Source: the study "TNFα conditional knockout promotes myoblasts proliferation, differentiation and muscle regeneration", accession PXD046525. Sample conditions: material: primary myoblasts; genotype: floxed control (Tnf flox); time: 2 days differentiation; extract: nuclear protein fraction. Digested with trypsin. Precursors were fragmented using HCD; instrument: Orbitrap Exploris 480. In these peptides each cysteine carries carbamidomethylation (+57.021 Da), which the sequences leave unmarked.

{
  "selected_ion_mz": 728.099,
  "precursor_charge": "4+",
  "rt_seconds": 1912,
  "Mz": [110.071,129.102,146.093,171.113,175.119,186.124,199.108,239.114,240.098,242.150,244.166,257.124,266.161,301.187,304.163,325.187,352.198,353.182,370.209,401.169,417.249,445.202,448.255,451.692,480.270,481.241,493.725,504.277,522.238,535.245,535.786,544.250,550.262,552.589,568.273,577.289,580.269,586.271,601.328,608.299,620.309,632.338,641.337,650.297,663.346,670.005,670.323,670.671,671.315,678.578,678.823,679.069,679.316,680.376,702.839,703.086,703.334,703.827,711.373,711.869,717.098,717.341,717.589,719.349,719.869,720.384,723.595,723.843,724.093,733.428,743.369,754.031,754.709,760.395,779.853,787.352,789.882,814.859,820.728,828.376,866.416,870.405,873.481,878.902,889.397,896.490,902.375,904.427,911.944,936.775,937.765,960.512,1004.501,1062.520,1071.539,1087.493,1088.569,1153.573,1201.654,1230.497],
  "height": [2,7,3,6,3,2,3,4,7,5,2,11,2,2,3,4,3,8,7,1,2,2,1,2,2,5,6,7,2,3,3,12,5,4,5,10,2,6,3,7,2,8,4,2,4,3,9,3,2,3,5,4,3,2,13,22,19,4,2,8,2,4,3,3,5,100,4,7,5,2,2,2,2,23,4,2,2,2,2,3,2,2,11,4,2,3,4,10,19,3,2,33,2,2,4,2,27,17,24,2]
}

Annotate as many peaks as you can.
ion	m/z
y2 +PK	244.166
y3 +G	301.187
y4 +F	448.255
y7 +ATL	733.428
y8 +Y	896.490
y10 +PC	1153.573
y10^2	577.289
y11^2 +K	641.337
y13^2 +CH	789.882
y15^2 +PF	911.944
y15^3	608.299
y17^2 +GK	1004.501
y17^3	670.005
y19^3 +HD	754.031
y21^3 +AE	820.728
y22^3 +H	866.416
y24^3 +GG	904.427
y25^3 +P	936.775
y25^4	702.839
b2 +TP	199.108
b7	650.297
b8 +H	787.352
b9 +D	902.375
b9^2	451.692
b11 +GK	1087.493
b11^2	544.250
b15^2	814.859
b16^2 +K	878.902
b16^3	586.271
b23^3	870.405
y1-H2O	129.102
y11-H2O^2	632.338
b11-H2O^2	535.245
a2	171.113
p-H2O^4	723.595
p-NH3^4	723.843
Imm-H	110.071
y25^4 13C	703.086
y25^4 13C2	703.334
p-NH3^4 13C	724.093

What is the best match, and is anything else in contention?
TPGGHAEHDGKPFCHKPCYATLFGPK (secure, 99%)